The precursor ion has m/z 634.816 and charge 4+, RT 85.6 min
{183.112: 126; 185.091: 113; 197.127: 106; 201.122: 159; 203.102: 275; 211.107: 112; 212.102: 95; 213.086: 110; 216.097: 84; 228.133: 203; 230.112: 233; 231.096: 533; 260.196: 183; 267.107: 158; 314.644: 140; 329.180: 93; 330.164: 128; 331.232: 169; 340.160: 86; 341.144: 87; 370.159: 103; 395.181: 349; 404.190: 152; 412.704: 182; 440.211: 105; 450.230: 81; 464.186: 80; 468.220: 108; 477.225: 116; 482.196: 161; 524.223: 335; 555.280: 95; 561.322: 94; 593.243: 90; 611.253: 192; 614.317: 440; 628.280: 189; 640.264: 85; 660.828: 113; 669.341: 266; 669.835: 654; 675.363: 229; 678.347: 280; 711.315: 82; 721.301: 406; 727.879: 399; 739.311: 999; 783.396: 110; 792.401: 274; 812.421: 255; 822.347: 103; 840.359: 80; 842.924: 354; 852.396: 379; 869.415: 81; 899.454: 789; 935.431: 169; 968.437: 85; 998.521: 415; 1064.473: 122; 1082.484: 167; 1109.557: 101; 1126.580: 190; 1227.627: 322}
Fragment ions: 260.196 is y2, 331.232 is y3, 561.322 is y5, 675.363 is y6, 812.421 is y7, 899.454 is y8, 450.230 is y8²⁺, 998.521 is y9, 1126.580 is y10, 1227.627 is y11, 614.317 is y11²⁺, 678.347 is y12²⁺, 727.879 is y13²⁺, 792.401 is y14²⁺, 842.924 is y15²⁺, 395.181 is b3, 524.223 is b4, 611.253 is b5, 739.311 is b6, 370.159 is b6²⁺, 852.396 is b7, 477.225 is b8²⁺, 1082.484 is b9, 329.180 is y6-H2O²⁺, 1109.557 is y10-NH3, 555.280 is y10-NH3²⁺, 669.341 is y12-H2O²⁺, 669.835 is y12-NH3²⁺, 783.396 is y14-H2O²⁺, 593.243 is b5-H2O, 721.301 is b6-H2O, 935.431 is b8-H2O, 468.220 is b8-H2O²⁺, 1064.473 is b9-H2O, 711.315 is a6, 203.102 is int TE-CO, 212.102 is int QT-H2O, 213.086 is int TE-H2O, 216.097 is int SQ, 228.133 is int VQ, 230.112 is int QT, 231.096 is int TE, 267.107 is int HE, 330.164 is int TEV, 482.196 is int HESQ
First choice: AWHESQITEVQTQVSHNTEALK
Est. probability: 99%
Elemental formula: C109H170N32O38; Calculated mass: 2535.2354 Da; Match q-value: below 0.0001; From protein: Keratin 18a, tandem duplicate 1 (LOC115585319, A0A671U6B7); Taxon: Sparus aurata; Measured neutral mass: 2535.235 Da; Residues whose order the peaks leave open: A1-H3, T18-E19, L21-K22

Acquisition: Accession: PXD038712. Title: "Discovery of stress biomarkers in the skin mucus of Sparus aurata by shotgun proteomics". The sample analysed here came from Sparus aurata. Recorded for this sample: material: skin mucus; treatment: hypoxia. Cleavage enzyme: trypsin. Mass spectrometer: Q Exactive.